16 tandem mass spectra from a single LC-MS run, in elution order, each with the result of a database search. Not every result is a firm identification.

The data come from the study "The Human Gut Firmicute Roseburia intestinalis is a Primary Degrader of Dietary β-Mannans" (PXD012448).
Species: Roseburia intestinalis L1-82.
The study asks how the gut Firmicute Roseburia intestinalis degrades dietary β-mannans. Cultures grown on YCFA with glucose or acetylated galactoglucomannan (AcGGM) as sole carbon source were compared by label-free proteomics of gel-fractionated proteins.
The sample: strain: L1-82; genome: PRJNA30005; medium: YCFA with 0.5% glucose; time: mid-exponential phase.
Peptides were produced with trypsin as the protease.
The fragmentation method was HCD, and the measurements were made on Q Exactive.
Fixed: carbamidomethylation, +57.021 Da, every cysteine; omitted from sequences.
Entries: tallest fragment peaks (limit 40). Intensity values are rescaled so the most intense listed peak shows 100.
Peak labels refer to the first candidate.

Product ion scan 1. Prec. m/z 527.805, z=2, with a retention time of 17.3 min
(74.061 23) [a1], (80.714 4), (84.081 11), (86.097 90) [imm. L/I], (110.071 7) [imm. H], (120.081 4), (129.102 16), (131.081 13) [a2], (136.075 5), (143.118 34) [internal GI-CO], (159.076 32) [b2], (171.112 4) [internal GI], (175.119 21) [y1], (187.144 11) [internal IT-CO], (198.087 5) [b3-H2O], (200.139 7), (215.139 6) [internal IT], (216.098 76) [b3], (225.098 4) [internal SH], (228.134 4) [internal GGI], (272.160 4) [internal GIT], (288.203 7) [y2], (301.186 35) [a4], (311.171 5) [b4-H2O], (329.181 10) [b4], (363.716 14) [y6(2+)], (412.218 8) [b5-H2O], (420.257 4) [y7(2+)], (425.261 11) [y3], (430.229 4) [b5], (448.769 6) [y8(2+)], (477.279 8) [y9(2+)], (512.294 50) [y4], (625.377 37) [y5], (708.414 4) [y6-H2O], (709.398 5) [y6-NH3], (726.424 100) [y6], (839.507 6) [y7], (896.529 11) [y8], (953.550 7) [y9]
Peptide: TGGITISHLR
Chance of being right: 99%
Runners-up: nothing close

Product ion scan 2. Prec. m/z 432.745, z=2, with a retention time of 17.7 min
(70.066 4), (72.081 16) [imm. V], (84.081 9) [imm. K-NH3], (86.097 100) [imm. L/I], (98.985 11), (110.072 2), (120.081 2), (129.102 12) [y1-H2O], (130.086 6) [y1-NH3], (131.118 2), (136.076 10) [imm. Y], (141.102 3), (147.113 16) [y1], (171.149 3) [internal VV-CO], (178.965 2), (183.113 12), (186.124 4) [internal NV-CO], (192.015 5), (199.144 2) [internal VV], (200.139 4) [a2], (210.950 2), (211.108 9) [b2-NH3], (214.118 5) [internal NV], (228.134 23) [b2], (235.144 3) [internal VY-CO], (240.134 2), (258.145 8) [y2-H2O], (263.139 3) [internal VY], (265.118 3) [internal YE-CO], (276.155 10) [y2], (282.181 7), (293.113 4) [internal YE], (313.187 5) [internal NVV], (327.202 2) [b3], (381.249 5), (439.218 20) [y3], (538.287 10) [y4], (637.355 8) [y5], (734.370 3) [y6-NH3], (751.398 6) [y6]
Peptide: LNVVYEK
Chance of being right: 99%
Runners-up: nothing close

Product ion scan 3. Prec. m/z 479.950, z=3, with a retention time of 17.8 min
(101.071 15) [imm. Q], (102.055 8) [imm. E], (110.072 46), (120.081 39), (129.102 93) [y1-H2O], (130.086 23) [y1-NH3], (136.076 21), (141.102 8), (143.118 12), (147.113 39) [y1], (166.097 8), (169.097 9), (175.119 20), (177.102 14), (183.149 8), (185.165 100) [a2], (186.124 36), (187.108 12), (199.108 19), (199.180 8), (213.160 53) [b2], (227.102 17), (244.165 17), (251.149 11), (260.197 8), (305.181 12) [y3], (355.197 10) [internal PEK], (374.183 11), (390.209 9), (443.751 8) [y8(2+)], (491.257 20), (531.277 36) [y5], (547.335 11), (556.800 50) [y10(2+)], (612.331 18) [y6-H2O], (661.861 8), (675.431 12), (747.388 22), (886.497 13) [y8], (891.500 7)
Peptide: VLLPEKQVPEGTK
Chance of being right: 99%
Runners-up: nothing close

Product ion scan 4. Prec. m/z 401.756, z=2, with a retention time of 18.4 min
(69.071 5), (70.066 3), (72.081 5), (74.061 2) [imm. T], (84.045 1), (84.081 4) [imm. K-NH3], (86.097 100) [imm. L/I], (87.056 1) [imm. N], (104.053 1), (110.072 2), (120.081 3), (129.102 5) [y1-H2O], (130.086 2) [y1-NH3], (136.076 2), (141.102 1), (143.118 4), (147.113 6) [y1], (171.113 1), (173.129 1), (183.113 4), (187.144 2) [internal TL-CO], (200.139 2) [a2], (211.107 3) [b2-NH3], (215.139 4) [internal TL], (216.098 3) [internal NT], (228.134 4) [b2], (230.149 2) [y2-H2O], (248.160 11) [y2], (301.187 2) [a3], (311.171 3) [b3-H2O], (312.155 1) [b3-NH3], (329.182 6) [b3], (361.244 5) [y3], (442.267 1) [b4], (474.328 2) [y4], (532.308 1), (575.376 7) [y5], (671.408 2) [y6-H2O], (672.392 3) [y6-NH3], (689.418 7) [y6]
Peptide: INTLITK
Chance of being right: 99%
Runners-up: nothing close

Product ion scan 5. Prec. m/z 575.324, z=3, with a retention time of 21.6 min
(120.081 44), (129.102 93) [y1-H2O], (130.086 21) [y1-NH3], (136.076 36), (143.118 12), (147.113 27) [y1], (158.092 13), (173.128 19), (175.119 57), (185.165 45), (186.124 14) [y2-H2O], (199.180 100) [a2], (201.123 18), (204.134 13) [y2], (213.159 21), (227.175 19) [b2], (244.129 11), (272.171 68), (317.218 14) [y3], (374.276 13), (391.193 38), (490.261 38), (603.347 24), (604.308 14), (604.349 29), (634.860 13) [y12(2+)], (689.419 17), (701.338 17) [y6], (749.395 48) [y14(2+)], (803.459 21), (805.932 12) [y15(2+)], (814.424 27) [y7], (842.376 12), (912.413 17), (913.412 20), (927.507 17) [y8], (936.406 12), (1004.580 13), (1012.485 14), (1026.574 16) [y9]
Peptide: LINDGGKVILCSHLGK
Chance of being right: 99%
Runners-up: nothing close
Apparently also in the isolation window: M[Oxidation]KTVQISLNSIDKVK, charge 3, m/z 573.99; its peaks: y3 374.276, b5 604.308, y6 689.419, y7 803.459

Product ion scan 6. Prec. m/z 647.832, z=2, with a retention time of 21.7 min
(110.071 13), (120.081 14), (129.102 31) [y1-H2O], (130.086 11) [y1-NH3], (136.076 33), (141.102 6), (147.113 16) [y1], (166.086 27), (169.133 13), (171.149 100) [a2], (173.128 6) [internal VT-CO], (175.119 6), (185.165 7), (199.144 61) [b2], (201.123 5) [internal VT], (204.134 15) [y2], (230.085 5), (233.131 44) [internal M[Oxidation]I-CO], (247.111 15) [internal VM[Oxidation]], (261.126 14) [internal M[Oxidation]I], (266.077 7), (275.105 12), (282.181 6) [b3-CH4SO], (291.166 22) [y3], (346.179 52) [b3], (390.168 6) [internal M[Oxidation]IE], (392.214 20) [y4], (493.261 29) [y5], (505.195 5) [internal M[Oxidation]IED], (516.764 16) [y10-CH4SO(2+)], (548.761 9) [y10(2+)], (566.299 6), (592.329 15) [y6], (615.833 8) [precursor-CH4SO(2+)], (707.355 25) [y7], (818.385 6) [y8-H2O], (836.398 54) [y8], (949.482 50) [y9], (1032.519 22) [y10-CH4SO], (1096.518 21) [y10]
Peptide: VVM[Oxidation]IEDVTTSGK
Chance of being right: 99%
Runners-up: nothing close

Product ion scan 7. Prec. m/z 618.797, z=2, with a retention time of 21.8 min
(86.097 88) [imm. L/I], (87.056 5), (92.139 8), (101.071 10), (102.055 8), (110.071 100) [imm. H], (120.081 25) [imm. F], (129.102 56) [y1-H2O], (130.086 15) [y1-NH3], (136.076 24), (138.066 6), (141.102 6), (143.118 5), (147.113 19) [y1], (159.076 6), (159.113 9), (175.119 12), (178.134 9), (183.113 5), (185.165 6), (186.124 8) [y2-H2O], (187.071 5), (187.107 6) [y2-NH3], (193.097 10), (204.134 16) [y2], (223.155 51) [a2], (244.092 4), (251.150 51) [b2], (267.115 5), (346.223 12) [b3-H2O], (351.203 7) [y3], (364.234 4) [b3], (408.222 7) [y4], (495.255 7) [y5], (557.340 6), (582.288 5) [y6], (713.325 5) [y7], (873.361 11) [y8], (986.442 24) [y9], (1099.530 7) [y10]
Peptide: HLLCMSSGFGK
Chance of being right: 99%
Runners-up: nothing close

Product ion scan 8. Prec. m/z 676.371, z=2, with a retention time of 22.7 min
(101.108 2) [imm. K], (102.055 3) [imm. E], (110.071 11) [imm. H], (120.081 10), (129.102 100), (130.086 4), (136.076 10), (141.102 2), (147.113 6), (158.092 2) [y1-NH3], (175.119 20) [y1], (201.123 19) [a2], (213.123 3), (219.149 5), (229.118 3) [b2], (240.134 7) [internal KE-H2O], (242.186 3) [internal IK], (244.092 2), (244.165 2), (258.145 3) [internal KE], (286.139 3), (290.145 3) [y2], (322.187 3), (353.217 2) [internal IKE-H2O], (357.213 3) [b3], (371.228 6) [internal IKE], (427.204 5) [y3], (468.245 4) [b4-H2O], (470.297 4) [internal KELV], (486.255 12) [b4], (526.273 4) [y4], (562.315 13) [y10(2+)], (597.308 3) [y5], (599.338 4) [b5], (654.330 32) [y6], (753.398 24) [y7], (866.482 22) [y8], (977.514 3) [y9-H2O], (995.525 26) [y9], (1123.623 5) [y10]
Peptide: DIKELVGAVHDR
Chance of being right: 99%
Runners-up: nothing close

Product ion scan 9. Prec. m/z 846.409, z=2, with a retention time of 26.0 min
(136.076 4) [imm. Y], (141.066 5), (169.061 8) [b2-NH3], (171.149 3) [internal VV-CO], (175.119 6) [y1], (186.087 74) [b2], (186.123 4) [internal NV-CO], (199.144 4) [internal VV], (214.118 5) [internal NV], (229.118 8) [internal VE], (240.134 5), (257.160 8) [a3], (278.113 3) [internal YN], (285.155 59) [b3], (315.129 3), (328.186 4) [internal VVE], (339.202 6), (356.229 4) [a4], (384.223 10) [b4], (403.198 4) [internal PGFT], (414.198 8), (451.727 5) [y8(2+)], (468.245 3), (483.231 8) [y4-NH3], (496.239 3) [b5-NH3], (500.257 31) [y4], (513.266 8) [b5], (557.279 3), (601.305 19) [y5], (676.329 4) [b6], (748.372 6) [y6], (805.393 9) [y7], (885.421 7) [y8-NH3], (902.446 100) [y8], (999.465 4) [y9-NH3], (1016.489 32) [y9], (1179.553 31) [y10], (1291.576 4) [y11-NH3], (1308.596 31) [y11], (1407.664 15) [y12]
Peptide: ANVVEYNPGFTPNNR
Chance of being right: 99%
Runners-up: nothing close

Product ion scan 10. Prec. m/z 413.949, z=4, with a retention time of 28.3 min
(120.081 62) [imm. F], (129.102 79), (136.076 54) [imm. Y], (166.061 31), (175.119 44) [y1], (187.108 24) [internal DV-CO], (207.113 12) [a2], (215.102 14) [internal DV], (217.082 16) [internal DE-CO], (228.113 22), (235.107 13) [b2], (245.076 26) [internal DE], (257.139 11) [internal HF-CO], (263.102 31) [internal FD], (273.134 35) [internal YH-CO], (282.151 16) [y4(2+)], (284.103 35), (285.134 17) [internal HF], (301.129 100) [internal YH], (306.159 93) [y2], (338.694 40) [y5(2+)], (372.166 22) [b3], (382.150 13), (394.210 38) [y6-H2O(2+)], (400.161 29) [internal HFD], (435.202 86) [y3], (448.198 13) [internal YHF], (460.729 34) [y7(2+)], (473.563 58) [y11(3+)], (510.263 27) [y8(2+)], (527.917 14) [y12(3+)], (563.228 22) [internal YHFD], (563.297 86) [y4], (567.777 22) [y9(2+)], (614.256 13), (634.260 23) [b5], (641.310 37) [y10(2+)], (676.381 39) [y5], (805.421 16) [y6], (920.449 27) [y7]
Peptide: AYHFDVDELKEMR
Chance of being right: 99%
Runners-up: nothing close

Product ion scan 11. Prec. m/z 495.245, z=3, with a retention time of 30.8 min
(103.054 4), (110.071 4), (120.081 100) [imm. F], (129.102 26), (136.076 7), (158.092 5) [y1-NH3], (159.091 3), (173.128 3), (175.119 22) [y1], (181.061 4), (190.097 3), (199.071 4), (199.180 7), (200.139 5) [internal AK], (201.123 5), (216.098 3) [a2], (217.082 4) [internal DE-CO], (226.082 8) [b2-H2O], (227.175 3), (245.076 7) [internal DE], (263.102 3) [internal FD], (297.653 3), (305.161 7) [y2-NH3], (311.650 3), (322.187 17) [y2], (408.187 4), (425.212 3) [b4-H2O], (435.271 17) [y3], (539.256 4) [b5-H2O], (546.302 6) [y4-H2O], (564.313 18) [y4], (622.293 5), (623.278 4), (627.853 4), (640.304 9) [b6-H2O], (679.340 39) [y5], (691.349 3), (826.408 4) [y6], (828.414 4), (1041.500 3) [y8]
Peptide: ENAKNTFDELFR
Chance of being right: 99%
Runners-up: nothing close

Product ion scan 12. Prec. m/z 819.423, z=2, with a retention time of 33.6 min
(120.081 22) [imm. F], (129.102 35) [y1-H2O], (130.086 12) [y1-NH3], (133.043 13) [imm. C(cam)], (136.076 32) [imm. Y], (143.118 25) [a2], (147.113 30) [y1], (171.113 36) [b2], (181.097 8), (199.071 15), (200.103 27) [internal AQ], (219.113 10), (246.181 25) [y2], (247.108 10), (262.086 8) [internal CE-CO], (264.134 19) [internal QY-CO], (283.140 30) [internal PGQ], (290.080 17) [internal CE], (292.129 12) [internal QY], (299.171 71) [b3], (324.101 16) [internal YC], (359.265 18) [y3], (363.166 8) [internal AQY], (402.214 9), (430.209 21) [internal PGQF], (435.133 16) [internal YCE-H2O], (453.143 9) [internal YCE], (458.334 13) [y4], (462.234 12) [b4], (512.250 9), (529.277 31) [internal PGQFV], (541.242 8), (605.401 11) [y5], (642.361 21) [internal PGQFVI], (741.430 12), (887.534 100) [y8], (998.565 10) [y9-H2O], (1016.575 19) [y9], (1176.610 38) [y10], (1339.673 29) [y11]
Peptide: VAQYCEPGQFVIVK
Chance of being right: 99%
Runners-up: nothing close

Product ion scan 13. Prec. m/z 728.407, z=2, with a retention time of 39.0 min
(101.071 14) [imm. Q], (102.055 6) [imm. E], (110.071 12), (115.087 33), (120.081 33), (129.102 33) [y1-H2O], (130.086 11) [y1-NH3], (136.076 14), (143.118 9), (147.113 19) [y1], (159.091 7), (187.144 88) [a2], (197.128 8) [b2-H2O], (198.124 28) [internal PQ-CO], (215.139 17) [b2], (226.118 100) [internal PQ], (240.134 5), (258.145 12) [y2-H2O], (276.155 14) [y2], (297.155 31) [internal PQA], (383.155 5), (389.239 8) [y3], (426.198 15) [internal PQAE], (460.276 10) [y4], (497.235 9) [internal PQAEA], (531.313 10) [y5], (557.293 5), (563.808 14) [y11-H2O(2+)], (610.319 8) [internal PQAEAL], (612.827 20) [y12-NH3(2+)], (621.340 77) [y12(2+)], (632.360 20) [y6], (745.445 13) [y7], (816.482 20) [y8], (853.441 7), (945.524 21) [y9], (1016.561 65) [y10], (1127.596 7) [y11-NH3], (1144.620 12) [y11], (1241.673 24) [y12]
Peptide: TIPQAEALTAALEK
Chance of being right: 99%
Runners-up: nothing close

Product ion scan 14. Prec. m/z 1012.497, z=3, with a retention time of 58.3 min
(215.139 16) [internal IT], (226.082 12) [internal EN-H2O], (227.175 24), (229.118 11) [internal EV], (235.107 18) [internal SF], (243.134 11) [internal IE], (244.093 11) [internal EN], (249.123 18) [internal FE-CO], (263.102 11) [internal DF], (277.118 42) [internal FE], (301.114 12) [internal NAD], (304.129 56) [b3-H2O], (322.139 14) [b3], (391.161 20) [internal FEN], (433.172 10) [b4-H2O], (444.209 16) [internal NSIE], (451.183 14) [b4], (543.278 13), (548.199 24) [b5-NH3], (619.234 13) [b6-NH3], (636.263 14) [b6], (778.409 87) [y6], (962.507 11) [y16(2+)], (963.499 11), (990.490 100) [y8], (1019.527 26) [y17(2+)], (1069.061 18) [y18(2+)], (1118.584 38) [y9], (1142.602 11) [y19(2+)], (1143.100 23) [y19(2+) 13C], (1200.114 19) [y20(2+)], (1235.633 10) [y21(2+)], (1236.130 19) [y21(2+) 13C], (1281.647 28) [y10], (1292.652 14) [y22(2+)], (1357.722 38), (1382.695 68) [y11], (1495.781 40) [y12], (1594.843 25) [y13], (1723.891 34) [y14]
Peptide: SSFENADFVNSIEVITYKPDFRDEVI picked at isotope +1
Chance of being right: 90%
Runners-up: nothing close

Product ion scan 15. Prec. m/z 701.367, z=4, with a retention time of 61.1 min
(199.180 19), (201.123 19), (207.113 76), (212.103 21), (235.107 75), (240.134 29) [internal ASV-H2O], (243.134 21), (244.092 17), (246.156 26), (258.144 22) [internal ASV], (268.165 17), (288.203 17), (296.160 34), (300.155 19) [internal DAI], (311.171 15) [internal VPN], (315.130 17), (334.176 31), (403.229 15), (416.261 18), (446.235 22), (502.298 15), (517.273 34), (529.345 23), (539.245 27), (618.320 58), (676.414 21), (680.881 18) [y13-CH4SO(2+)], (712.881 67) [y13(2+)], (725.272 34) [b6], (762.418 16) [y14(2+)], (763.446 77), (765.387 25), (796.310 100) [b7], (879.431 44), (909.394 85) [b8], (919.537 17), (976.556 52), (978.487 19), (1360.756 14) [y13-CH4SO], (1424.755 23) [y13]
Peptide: HDDIEDAIIASVVPNVM[Oxidation]HSLEGAIIK
Chance of being right: 60%
Runners-up: nothing close

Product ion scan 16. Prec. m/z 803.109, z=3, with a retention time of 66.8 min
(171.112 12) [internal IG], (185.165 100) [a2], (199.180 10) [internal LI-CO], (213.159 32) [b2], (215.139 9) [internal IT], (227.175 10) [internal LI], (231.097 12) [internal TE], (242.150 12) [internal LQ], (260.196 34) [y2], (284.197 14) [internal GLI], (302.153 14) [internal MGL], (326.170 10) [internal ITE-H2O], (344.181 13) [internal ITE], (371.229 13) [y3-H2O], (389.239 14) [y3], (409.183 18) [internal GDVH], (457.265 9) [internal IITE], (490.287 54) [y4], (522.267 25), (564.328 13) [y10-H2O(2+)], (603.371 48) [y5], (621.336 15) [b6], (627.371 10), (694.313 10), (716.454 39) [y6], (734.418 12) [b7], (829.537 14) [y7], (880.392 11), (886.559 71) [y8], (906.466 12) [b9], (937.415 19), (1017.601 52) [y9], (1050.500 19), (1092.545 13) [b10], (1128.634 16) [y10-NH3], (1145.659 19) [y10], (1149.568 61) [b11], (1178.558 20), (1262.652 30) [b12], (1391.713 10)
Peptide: VIGDVHLGDWGLQMGLIITELK
Chance of being right: 98%
Runners-up: nothing close